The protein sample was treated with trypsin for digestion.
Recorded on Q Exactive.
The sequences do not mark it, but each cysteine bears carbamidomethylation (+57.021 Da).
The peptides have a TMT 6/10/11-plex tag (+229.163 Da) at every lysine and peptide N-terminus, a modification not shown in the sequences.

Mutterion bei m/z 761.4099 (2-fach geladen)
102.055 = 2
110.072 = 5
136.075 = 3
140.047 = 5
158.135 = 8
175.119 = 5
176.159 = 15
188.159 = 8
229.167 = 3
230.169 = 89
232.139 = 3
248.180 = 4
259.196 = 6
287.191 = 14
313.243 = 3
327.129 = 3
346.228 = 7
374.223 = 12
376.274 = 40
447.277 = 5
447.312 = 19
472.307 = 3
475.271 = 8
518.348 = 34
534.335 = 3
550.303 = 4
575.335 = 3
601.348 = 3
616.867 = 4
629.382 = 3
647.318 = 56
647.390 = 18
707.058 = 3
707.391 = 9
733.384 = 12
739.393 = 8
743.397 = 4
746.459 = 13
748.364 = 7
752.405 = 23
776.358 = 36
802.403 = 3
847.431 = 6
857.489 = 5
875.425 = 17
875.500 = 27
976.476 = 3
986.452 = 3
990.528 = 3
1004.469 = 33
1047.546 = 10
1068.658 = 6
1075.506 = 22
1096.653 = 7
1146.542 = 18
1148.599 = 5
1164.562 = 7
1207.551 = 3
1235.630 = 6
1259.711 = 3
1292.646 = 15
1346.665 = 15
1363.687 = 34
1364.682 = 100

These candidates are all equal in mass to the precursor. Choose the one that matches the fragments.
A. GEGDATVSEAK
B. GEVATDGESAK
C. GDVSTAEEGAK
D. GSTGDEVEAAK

Selected: D, GSTGDEVEAAK. For the b and y ions, the match counts are 6 for A, 8 for B, 6 for C and 19 for D.

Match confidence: 0.99
Peak labels: 376.274 y1; 447.312 y2; 518.348 y3; 647.390 y4; 746.459 y5; 875.500 y6; 990.528 y7; 1047.546 y8; 1148.599 y9; 1235.630 y10; 287.191 b1; 374.223 b2; 475.271 b3; 647.318 b5; 776.358 b6; 875.425 b7; 1004.469 b8; 1075.506 b9; 1146.542 b10; 629.382 y4-H2O; 857.489 y6-H2O; 986.452 b8-H2O; 259.196 a1; 346.228 a2; 447.277 a3; 748.364 a6; 847.431 a7; 976.476 a8; 752.405 precursor-H2O 2+; 102.055 immonium E; 230.169 intact tag